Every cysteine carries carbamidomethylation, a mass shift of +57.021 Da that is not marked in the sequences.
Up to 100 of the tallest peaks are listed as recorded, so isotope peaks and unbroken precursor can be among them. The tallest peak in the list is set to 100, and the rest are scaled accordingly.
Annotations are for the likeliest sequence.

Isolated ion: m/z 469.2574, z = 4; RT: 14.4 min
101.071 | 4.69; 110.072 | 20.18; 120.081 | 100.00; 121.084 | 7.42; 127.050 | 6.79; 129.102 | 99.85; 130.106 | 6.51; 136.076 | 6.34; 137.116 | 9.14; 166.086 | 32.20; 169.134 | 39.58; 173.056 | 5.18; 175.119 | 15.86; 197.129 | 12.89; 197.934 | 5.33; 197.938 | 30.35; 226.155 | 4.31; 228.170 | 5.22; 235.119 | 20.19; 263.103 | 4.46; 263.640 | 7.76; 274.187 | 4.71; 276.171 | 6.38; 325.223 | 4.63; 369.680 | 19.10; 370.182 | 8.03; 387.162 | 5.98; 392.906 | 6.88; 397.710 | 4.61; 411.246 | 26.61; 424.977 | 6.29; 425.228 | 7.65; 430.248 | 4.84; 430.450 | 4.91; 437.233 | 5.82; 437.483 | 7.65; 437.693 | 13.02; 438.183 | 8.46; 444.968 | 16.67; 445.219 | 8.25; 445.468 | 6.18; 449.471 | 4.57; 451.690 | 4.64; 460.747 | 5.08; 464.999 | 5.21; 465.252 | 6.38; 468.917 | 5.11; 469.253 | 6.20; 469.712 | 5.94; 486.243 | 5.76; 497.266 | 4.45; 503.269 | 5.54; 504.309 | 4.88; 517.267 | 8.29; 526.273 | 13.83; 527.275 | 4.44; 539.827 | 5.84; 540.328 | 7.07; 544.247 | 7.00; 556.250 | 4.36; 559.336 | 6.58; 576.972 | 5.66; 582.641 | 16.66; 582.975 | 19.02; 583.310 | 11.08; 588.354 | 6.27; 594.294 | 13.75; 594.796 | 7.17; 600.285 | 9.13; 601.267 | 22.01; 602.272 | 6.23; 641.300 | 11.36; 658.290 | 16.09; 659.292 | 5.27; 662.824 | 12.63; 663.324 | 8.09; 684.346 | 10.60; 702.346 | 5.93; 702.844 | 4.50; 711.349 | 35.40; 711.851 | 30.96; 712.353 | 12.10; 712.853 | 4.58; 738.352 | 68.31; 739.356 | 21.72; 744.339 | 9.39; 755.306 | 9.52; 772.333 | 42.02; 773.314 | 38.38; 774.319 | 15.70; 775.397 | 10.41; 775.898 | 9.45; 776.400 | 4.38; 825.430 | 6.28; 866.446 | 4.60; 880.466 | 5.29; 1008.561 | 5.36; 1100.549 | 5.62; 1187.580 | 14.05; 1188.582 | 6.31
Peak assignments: {"175.119": "y1 +R", "274.187": "y2 +V", "411.246": "y3 +H", "526.273": "y4 +N(deam)", "263.640": "y4^2+", "641.300": "y5 +D", "738.352": "y6 +P", "369.680": "y6^2+", "866.446": "y7 +K", "1100.549": "y9 +SF", "1187.580": "y10 +S", "594.294": "y10^2+", "662.824": "y11^2+ +H", "711.349": "y12^2+ +P", "775.397": "y13^2+ +K", "517.267": "y13^3+", "582.641": "y15^3+ +PV", "437.233": "y15^4+", "226.155": "b2 +KP", "325.223": "b3 +V", "1008.561": "b9", "702.346": "y12-H2O^2+", "464.999": "prec-NH3^4+", "469.253": "prec^4+", "556.250": "internal PHSSF", "559.336": "internal PVKPH", "684.346": "internal PHSSFK", "110.072": "H immonium", "120.081": "F immonium", "121.084": "F immonium M+1", "370.182": "y6^2+ M+1", "437.483": "y15^4+ M+1", "465.252": "prec-NH3^4+ M+1", "527.275": "y4 M+1", "582.975": "y15^3+ M+1", "583.310": "y15^3+ M+2", "594.796": "y10^2+ M+1", "663.324": "y11^2+ M+1", "702.844": "y12-H2O^2+ M+1", "711.851": "y12^2+ M+1", "712.353": "y12^2+ M+2", "712.853": "y12^2+ M+3", "739.356": "y6 M+1", "775.898": "y13^2+ M+1", "776.400": "y13^2+ M+2", "1188.582": "y10 M+1"}
ID: KPVKPHSSFKPDN(deam)HVR - firm, 99%
Elemental formula: C84H132N26O23; Theoretical neutral mass: 1872.9959 Da; Explained intensity: 50%; Protein match: Protein PRRC2C (PRRC2C, Q9Y520); Protein positions: 1297-1312; Species: Homo sapiens

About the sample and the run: The sample was sourced from Homo sapiens. Recorded for this sample: strain: HEK293; material: cells; method: SILAC labelling; fraction: 02. Digestion: trypsin. Dissociation method: HCD.